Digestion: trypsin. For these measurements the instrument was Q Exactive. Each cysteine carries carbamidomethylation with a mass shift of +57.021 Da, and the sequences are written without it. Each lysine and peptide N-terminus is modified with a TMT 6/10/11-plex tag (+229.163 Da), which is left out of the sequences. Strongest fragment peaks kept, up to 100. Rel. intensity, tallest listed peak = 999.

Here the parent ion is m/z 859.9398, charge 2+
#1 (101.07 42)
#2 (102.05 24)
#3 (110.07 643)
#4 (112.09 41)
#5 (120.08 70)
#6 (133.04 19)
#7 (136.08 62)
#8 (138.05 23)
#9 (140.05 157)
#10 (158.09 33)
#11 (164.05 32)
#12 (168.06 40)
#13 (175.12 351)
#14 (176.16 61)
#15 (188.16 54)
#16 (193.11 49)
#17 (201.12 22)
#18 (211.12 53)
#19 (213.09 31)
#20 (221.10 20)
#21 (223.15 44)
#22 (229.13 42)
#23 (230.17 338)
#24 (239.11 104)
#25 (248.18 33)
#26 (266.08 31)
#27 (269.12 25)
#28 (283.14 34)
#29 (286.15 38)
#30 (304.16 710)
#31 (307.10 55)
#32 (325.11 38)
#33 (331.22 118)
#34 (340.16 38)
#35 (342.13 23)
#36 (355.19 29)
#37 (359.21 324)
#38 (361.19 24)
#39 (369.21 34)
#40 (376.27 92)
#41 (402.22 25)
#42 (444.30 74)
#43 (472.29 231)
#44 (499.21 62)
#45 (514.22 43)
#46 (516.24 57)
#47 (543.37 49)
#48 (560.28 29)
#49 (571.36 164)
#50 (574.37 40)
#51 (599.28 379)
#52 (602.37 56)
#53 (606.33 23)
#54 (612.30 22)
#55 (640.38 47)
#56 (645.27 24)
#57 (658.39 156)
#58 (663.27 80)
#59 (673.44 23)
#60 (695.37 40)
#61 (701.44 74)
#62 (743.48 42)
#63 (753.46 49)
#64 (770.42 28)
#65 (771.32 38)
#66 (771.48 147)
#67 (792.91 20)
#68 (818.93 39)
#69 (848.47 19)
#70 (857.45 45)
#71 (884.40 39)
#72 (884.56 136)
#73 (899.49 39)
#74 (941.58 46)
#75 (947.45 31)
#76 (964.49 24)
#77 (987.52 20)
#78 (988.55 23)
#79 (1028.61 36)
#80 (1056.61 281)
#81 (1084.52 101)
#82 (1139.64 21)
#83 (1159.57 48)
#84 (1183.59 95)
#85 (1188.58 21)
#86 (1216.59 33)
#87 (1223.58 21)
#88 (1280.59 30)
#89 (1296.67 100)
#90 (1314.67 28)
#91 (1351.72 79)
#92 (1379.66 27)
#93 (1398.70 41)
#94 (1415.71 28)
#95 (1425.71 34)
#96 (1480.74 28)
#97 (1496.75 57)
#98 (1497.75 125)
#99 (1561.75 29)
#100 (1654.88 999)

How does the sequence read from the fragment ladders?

The 2+ precursor ion, m/z 859.9398, has neutral mass 1717.865 Da.

y series read C-terminus first; origin at water plus a proton (19.018):
y1 175.12: +156.10 = R
y2 304.16: +129.04 = E
y4 516.24: +212.08 = a gap (could be D + P, in either order)
y5 663.27: +147.03 = M(+15.99)
From the end of the y ladder to the whole peptide (MH+): 1055.60 = an unassigned stretch

With a proton (1.007) as the starting point, the b ladder from the N-terminus reads:
b1 359.21: +358.20 = E with the terminal +229.16
b2 472.29: +113.08 = L/I
b3 571.36: +99.07 = V
b4 658.39: +87.03 = S
b5 771.48: +113.09 = L/I
b6 884.56: +113.08 = L/I
b7 941.58: +57.02 = G
b8 1056.61: +115.03 = D
b 1415.71: +359.10 = an unassigned stretch
MH+ minus water minus the last b ion: 285.15 = a gap (could be E + R, or V + W, in either order)

Putting the steps together: ELVSLLGDM(ox)(212.08 Da)ER. This is not a full sequence. Leu and Ile weigh the same, so both are written L.

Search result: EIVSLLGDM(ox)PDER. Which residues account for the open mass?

212.08: PD, 212.080 by calculation
Peptide mass: 1717.876 Da (calculated).

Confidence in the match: good
Ions assigned: y2 at 304.16; y5-CH4SO at 599.28; y1 at 175.12; whole tag at 230.17; b1 at 359.21; b8 at 1056.61; b2 at 472.29; b3 at 571.36; b4 at 658.39; b5 at 771.48; b6 at 884.56; a1 at 331.22; y10-CH4SO at 1084.52; y12-CH4SO at 1296.67; y11-CH4SO at 1183.59; y5 at 663.27; b11-CH4SO at 1351.72; a2 at 444.30; y4-NH3 at 499.21; y4 at 516.24; a3 at 543.37; b5-H2O at 753.46; b4-H2O at 640.38; b7 at 941.58; a5 at 743.48; immonium R-NH3 at 112.09; y8-CH4SO at 884.40; y7-CH4SO at 771.32; y2-H2O at 286.15; a8 at 1028.61; y1-NH3 at 158.09; b11 at 1415.71; y5-H2O at 645.27; immonium E at 102.05; internal-PDE at 342.13